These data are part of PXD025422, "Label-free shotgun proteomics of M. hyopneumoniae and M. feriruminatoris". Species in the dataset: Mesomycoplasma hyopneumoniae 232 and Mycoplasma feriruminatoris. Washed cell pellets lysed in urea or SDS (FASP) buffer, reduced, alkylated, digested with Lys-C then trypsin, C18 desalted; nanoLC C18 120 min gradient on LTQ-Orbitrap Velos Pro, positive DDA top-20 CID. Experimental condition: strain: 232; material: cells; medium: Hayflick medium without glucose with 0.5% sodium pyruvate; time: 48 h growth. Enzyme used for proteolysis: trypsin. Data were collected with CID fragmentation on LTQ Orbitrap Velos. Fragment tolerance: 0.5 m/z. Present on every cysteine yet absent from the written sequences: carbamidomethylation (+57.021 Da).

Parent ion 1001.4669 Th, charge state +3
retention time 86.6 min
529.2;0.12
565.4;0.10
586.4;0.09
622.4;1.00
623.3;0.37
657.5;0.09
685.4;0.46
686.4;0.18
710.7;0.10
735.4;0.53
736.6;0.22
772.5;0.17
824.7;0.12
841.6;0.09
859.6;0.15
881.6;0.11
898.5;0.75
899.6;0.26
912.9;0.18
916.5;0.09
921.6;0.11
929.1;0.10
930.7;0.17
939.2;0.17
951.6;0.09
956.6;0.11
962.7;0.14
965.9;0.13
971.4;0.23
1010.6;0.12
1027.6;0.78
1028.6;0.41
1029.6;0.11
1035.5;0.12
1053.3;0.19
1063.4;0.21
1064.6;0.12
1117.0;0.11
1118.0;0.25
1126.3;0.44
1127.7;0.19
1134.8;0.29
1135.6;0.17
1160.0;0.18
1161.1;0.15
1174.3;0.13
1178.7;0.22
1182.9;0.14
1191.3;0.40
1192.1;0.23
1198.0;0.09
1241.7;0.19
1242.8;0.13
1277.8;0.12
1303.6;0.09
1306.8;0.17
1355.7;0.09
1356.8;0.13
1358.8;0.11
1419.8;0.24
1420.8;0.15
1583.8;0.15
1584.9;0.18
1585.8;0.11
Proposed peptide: RENEGVSSGFDQINNNDVEYIGNYIR
Est. probability: 99%
Chemical formula: C127H192N38O47
Monoisotopic mass: 3001.3802 Da
Precursor mass error: -0.4 ppm
Intensity explained: 64%
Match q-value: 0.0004
Species: Mesomycoplasma hyopneumoniae
Neutral mass: 3001.379 Da
Peaks accounted for: 565.4 y4 | 622.4 y5 | 735.4 y6 | 898.5 y7 | 1027.6 y8 | 1241.7 y10 | 1355.7 y11 | 1583.8 y13 | 912.9 y15^2 | 1160.0 y20^2 | 529.2 b4 | 586.4 b5 | 685.4 b6 | 772.5 b7 | 916.5 b9 | 1063.4 b10 | 1419.8 b13 | 710.7 b13^2 | 824.7 b15^2 | 881.6 b16^2 | 939.2 b17^2 | 1053.3 b19^2 | 1134.8 b20^2 | 1191.3 b21^2 | 623.3 y5 iso1 | 686.4 b6 iso1 | 736.6 y6 iso1 | 899.6 y7 iso1 | 1028.6 y8 iso1 | 1064.6 b10 iso1 | 1242.8 y10 iso1 | 1420.8 b13 iso1